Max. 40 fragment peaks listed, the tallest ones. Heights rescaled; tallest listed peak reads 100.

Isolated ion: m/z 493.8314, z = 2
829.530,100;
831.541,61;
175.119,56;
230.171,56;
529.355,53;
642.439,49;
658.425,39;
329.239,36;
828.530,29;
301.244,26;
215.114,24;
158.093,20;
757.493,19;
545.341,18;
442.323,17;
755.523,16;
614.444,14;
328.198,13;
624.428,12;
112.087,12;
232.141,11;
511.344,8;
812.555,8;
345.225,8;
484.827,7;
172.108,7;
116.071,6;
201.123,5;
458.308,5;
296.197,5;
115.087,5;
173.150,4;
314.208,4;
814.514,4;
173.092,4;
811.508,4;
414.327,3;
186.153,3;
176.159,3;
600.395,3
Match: [TMT6plex]-VISIIGR - 0.99
PTMs: a TMT 6/10/11-plex tag on the N-terminus
Molecular formula: C42[13C]4H84N11[15N]O11
Theoretical neutral mass: 985.6487 Da
Bonds covered: 6 of 6
Peak assignments:
  175.119 y1
  230.171 whole tag
  529.355 b3
  642.439 b4
  658.425 y6
  329.239 b1
  301.244 a1
  215.114 y2-NH3
  158.093 y1-NH3
  545.341 y5
  442.323 b2
  755.523 b5
  614.444 a4
  328.198 y3-NH3
  624.428 b4-H2O
  112.087 imm(R-NH3)
  232.141 y2
  511.344 b3-H2O
  345.225 y3
  484.827 p-H2O++
  201.123 internal IS
  458.308 y4
  296.197 internal ISI-H2O
  314.208 internal ISI
  414.327 a2

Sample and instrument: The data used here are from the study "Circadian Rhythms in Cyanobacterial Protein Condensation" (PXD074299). Derived from Synechococcus elongatus PCC 7942 = FACHB-805. Sample conditions: strain: PCC 7942; time: dusk; extract: soluble supernatant fraction. Enzyme used for proteolysis: trypsin. Run on Orbitrap Fusion Lumos, fragmented with HCD.